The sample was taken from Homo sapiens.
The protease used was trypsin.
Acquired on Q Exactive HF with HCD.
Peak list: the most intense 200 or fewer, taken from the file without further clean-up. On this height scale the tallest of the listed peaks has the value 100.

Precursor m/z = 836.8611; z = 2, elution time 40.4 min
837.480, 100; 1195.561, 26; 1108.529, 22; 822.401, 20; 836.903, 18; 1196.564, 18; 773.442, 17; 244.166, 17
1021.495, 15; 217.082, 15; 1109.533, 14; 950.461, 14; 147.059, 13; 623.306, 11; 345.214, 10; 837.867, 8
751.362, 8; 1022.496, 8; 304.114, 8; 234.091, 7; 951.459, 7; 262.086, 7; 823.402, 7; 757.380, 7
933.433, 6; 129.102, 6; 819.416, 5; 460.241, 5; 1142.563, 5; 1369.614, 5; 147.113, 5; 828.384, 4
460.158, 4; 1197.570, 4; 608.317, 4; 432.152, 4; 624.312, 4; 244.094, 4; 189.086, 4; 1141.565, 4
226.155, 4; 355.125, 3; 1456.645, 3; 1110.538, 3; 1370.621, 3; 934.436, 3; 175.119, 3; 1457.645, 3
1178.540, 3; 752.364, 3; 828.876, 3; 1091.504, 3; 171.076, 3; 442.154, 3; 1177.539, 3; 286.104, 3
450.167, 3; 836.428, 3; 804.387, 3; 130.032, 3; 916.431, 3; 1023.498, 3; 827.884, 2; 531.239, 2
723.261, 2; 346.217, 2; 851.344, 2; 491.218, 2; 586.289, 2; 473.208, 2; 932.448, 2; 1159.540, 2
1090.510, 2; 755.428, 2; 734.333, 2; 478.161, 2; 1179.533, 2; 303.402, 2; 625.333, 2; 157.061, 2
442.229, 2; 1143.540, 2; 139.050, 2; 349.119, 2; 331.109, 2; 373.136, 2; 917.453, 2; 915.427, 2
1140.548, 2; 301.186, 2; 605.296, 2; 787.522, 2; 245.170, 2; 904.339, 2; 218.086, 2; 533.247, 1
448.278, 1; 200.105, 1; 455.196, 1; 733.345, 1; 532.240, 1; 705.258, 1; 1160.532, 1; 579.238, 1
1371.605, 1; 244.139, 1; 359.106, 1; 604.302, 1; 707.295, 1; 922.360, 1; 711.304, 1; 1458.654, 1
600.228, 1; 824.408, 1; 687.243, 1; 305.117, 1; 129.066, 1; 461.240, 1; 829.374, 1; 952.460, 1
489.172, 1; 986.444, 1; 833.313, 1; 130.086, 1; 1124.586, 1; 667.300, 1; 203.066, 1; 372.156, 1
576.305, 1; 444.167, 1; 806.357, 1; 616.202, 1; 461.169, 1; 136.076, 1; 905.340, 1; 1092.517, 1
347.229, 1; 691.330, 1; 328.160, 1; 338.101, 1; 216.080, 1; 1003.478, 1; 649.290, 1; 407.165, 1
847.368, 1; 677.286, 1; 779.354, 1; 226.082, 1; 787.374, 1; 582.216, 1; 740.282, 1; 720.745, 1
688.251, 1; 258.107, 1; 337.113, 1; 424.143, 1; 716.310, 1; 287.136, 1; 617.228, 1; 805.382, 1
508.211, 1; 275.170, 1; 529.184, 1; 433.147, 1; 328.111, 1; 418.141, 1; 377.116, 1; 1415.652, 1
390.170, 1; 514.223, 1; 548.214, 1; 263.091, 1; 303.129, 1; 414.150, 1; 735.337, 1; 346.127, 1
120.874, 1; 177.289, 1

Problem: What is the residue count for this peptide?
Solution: Peptide length = 15 residues.

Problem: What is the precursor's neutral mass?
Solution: M = (m/z − 1.00728) × 2 = 1671.708 Da.

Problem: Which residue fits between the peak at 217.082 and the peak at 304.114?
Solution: A gap of 87.032 fits serine (S), residue mass 87.032.

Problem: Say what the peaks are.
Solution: 147.113 y_1 | 244.166 y_2 | 345.214 y_3 | 460.241 y_4 | 623.306 y_5 | 751.362 y_6 | 822.401 y_7 | 950.461 y_8 | 1021.495 y_9 | 1108.529 y_10 | 1195.561 y_11 | 1369.614 y_12 | 1456.645 y_13 | 217.082 b_2 | 304.114 b_3 | 478.161 b_4 | 723.261 b_7 | 922.360 b_9 | 129.102 y_1-H2O | 130.086 y_1-NH3 | 226.155 y_2-H2O | 442.229 y_4-H2O | 605.296 y_5-H2O | 734.333 y_6-NH3 | 804.387 y_7-H2O | 932.448 y_8-H2O | 933.433 y_8-NH3 | 1003.478 y_9-H2O | 1090.510 y_10-H2O | 1091.504 y_10-NH3 | 1178.540 y_11-NH3 | 286.104 b_3-H2O | 705.258 b_7-H2O | 833.313 b_8-H2O | 189.086 a_2 | 450.167 a_4 | 200.105 internal AQ | 203.066 internal DS | 234.091 internal SC(+71.04)-CO | 262.086 internal SC(+71.04) | 287.136 internal SAQ | 328.160 internal QAQ | 331.109 internal SC(+71.04)S-H2O | 349.119 internal SC(+71.04)S | 377.116 internal DSC(+71.04) | 136.076 Imm-Y | 218.086 b_2+i | 245.170 y_2+i | 263.091 internal SC(+71.04)+i | 305.117 b_3+i | 346.217 y_3+i | 461.240 y_4+i | 624.312 y_5+i | 735.337 y_6-NH3+i | 752.364 y_6+i | 823.402 y_7+i | 824.408 y_7+2i | 934.436 y_8-NH3+i | 951.459 y_8+i | 952.460 y_8+2i | 1022.496 y_9+i | 1023.498 y_9+2i | 1109.533 y_10+i | 1110.538 y_10+2i | 1179.533 y_11-NH3+i | 1196.564 y_11+i | 1197.570 y_11+2i | 1370.621 y_12+i | 1457.645 y_13+i | 1458.654 y_13+2i

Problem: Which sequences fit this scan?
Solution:
- TDSC(+71.04)SSAQAQYDTPK (highly likely, 90%)